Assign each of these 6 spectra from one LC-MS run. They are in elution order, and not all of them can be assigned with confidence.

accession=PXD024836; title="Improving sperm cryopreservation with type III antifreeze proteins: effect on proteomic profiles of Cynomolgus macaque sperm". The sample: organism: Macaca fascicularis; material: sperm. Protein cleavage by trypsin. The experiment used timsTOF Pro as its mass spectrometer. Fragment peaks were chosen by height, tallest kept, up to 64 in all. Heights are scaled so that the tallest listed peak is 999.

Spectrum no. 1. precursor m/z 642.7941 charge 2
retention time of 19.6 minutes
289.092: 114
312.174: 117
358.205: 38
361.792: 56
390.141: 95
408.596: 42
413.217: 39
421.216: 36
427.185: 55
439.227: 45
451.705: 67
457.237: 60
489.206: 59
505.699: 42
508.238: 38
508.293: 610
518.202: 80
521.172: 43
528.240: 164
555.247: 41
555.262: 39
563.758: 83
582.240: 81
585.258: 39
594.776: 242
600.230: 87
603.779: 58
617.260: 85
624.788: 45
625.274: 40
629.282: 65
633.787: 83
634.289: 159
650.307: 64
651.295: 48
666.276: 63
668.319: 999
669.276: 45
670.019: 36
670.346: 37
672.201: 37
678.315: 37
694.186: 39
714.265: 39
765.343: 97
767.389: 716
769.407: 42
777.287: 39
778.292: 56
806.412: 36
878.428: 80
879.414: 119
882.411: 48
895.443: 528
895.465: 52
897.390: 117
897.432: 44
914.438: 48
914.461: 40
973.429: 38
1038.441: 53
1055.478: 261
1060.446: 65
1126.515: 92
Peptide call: GTAC(+57.02)QVC(+57.02)PVHR
Conf.: high
Other contenders: n/a
Precursor error: -9.9 ppm
Intensity explained: 66%
Bonds covered: 7 of 10
Fragment ions: 312.17 y2, 508.29 y4, 668.32 y5, 767.39 y6, 895.44 y7, 1055.48 y8, 528.24 y8²⁺, 1126.52 y9, 563.76 y9²⁺, 390.14 b4, 518.20 b5, 617.26 b6, 777.29 b7, 973.43 b9, 651.30 y5-NH3, 878.43 y7-NH3, 1038.44 y8-NH3, 555.25 y9-NH3²⁺, 600.23 b6-NH3, 633.79 prec-H2O²⁺, 634.29 prec-NH3²⁺, 289.09 int(C(+57.02)Q)

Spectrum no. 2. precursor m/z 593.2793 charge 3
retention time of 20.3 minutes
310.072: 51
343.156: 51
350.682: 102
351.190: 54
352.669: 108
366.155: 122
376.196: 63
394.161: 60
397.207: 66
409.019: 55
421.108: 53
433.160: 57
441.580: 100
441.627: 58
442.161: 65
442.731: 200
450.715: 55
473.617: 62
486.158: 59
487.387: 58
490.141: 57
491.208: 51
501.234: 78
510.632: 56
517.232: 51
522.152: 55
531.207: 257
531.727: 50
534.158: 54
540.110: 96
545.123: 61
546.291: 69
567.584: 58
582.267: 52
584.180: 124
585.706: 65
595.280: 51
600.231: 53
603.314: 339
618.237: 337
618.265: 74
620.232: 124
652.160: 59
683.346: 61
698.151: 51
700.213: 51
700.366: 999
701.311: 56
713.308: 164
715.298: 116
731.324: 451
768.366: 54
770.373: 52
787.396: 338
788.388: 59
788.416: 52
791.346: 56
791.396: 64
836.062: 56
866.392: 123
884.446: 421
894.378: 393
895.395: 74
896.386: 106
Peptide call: C(+39.99)LHHSIYPSPGNKER
Conf.: medium
Other contenders: n/a
Fragment ions: 546.29 y4, 603.31 y5, 700.37 y6, 350.68 y6²⁺, 787.40 y7, 884.45 y8, 442.73 y8²⁺, 531.21 b4, 618.24 b5, 731.32 b6, 894.38 b7, 683.35 y6-NH3, 770.37 y7-NH3, 600.23 b5-H2O, 713.31 b6-H2O, 366.16 a3, 866.39 a7

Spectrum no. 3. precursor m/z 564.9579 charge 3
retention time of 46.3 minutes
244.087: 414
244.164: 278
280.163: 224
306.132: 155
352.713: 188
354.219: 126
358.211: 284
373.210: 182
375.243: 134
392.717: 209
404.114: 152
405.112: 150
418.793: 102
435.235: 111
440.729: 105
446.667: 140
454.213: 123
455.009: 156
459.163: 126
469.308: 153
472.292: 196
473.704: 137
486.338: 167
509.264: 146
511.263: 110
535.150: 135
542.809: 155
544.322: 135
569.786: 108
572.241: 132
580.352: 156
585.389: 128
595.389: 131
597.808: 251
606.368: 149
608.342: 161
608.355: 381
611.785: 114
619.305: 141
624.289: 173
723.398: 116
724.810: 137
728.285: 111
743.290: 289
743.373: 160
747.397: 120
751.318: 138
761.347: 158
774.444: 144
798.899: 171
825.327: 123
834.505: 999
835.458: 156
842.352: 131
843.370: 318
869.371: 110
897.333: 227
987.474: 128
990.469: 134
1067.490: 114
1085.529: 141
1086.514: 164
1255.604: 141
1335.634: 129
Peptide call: PLFLHPLNEC(+57.02)EVPK
Conf.: low
Other contenders: n/a
Fragment ions: 244.16 y2, 761.35 y6, 1085.53 y9, 358.21 b3, 608.36 b5

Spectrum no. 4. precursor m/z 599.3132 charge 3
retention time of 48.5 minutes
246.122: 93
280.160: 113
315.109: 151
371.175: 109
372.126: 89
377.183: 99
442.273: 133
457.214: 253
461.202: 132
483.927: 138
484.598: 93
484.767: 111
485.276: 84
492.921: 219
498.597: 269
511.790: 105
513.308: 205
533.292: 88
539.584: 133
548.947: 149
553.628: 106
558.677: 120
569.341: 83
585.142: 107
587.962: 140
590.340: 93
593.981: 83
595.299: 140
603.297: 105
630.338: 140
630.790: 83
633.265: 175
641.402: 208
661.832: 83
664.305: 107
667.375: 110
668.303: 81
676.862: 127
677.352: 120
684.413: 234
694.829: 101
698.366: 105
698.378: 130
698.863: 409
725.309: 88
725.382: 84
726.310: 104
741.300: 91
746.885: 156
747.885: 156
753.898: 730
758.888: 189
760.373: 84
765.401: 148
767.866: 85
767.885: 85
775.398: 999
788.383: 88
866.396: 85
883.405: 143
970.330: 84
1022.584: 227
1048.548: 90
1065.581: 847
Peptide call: FVGPGC(+57.02)LPHFK(+43.01)AGLPR
Conf.: fairly high
Other contenders: n/a
Precursor error: -9.7 ppm
Intensity explained: 31%
Bonds covered: 8 of 15
Fragment ions: 442.27 y4, 513.31 y5, 684.41 y6, 484.77 y8²⁺, 1065.58 y9, 533.29 y9²⁺, 698.37 y12²⁺, 746.89 y13²⁺, 775.40 y14²⁺, 667.38 y6-NH3, 1048.55 y9-NH3, 315.11 int(PGC(+57.02))

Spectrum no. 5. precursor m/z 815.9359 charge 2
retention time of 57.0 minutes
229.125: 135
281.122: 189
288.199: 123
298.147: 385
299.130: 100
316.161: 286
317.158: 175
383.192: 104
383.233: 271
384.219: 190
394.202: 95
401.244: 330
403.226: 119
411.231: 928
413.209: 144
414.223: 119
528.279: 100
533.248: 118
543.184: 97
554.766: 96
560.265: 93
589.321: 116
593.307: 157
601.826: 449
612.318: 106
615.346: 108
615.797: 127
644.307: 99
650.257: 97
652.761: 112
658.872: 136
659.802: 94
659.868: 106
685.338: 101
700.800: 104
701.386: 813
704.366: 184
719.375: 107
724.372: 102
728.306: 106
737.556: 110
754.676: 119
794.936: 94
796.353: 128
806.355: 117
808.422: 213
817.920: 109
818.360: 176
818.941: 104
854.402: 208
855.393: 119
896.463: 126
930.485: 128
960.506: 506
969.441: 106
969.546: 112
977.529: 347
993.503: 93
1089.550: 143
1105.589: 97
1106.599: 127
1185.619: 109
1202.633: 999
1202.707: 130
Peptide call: GK(+43.01)SIPQYLGQLDIR
Conf.: low
Other contenders: (+43.01)-GKSIPQYLGQLDIR, low
Positional isomers that this scan does not fully resolve.
Fragment ions (top candidate): 288.20 y2, 403.23 y3, 701.39 y6, 977.53 y8, 1105.59 y9, 1202.63 y10, 601.83 y10²⁺, 229.13 b2, 316.16 b3, 930.49 b8, 960.51 y8-NH3, 1185.62 y10-NH3, 593.31 y10-NH3²⁺, 298.15 b3-H2O, 299.13 b3-NH3, 411.23 b4-H2O, 1106.60 y9 isotope

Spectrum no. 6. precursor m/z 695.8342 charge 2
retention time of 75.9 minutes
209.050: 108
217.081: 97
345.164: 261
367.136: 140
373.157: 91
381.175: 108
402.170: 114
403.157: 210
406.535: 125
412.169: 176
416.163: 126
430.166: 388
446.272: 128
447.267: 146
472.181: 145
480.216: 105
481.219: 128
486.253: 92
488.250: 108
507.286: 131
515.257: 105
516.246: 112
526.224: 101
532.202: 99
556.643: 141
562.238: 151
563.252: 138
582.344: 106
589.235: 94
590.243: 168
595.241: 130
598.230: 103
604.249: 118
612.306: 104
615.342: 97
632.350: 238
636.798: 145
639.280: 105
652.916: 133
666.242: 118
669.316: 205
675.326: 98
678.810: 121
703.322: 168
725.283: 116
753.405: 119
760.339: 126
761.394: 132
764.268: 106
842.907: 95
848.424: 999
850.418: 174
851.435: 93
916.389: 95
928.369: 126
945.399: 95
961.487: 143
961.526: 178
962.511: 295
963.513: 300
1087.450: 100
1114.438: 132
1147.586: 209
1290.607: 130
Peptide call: ENWLSEWWLK
Conf.: high
Other contenders: n/a
Precursor error: -12.9 ppm
Intensity explained: 30%
Bonds covered: 6 of 9
Fragment ions: 446.27 y3, 632.35 y4, 761.39 y5, 848.42 y6, 1147.59 y8, 430.17 b3, 945.40 b7, 526.22 b4-NH3, 928.37 b7-NH3, 1114.44 b8-NH3, 402.17 a3, 403.16 int(SEW), 589.24 int(SEWW)